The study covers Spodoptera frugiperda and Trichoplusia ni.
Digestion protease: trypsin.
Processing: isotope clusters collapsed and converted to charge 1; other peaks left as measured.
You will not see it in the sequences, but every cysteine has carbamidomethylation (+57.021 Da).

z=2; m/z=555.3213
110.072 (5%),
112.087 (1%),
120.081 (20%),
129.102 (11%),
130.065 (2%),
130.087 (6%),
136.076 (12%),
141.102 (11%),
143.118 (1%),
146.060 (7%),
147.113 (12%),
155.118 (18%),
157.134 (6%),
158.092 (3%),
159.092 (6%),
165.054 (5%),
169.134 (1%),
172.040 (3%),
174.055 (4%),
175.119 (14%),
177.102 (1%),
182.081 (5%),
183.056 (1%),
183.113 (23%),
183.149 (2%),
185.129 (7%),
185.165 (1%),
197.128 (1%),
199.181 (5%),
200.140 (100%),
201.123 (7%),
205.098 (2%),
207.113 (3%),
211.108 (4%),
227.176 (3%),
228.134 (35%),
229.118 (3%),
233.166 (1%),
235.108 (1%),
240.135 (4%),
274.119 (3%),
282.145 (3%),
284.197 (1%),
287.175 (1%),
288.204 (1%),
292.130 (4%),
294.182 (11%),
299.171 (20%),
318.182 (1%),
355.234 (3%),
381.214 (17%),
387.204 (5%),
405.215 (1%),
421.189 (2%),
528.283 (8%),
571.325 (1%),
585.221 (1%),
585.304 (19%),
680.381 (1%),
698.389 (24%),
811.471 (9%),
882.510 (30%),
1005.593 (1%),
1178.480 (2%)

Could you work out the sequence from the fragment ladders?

A precursor at m/z 555.3213 with charge 2+ means a neutral mass of 1108.628 Da.

Here is the y series, read from the C-terminus and starting from water plus a proton (19.018):
y1 147.113: +128.095 = K
y2 294.182: +147.069 = F
y3 381.214: +87.032 = S
y4 528.283: +147.069 = F
y5 585.304: +57.021 = G
y6 698.389: +113.085 = L/I
y7 811.471: +113.082 = L/I
y8 882.510: +71.039 = A
Last y ion to whole peptide (MH+): 227.13 = a gap that could be A + R, or L/I + N, or Q + V

Take a proton (1.007) as the start and read the b series from the N-terminus:
b2 228.134: +227.127 = a gap that could be A + R, or L/I + N, or Q + V
b3 299.171: +71.037 = A

Partial sequence: <227.127>ALLGFSFK. Read L as L or I.

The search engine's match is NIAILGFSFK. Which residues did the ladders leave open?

Gap 227.127 -> NI (227.127)
The whole peptide comes to 1108.628 Da, against 1108.628 measured.

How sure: 0.99
Fragment matches:
a2: 200.140
b2: 228.134
y8: 882.510
y6: 698.389
immonium F: 120.081
b3: 299.171
y5: 585.304
y3: 381.214
y1: 147.113
y1-H2O: 129.102
y2: 294.182
y7: 811.471
y4: 528.283
internal IA: 185.129
y1-NH3: 130.087
internal IA-CO: 157.134
internal IL-CO: 199.181
b2-NH3: 211.108
internal GFS: 292.130
internal GFS-H2O: 274.119
internal FS-CO: 207.113
b3-NH3: 282.145
internal AILG: 355.234
internal IL: 227.176
internal GF: 205.098
internal LGF: 318.182
internal FS: 235.108
internal LGFS: 405.215
internal GF-CO: 177.102
internal ILG: 284.197
y6-H2O: 680.381